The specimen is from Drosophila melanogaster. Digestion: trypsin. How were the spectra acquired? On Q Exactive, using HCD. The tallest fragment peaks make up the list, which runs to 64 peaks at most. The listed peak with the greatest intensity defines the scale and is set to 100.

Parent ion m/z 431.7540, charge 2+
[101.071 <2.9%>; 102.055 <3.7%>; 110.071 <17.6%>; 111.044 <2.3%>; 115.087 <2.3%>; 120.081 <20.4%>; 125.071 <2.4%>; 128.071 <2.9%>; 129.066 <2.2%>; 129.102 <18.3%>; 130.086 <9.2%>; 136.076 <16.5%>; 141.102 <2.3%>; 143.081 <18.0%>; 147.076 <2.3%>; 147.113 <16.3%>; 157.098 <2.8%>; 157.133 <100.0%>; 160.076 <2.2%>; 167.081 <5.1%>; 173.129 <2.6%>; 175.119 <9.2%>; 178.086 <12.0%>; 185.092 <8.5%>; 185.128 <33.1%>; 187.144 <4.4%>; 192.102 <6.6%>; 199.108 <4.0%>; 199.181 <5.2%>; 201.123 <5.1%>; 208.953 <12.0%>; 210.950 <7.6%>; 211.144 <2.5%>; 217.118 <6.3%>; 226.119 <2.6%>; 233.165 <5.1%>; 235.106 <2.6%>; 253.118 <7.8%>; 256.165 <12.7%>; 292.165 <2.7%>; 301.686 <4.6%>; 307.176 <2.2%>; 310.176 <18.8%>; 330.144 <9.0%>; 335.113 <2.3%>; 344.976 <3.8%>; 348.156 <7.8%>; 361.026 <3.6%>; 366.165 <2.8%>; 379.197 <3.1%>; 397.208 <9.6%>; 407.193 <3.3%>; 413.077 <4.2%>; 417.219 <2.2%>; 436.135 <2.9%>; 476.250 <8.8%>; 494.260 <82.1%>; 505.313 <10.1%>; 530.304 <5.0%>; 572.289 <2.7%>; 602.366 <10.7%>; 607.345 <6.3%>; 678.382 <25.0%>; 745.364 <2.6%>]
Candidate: AIAIPSYK, confident, 99%
Formula: C41H67N9O11 | Precursor error: -3.0 ppm | Share of listed intensity explained: 63%
Peak labels: 147.113 [y1] | 310.176 [y2] | 397.208 [y3] | 494.260 [y4] | 607.345 [y5] | 678.382 [y6] | 185.128 [b2] | 256.165 [b3] | 129.102 [y1-H2O] | 130.086 [y1-NH3] | 292.165 [y2-H2O] | 379.197 [y3-H2O] | 476.250 [y4-H2O] | 157.133 [a2] | 157.098 [int(PS-CO)] | 167.081 [int(PS-H2O)] | 185.092 [int(PS)] | 211.144 [int(IP)] | 330.144 [int(PSY-H2O)] | 348.156 [int(PSY)] | 136.076 [imm Y]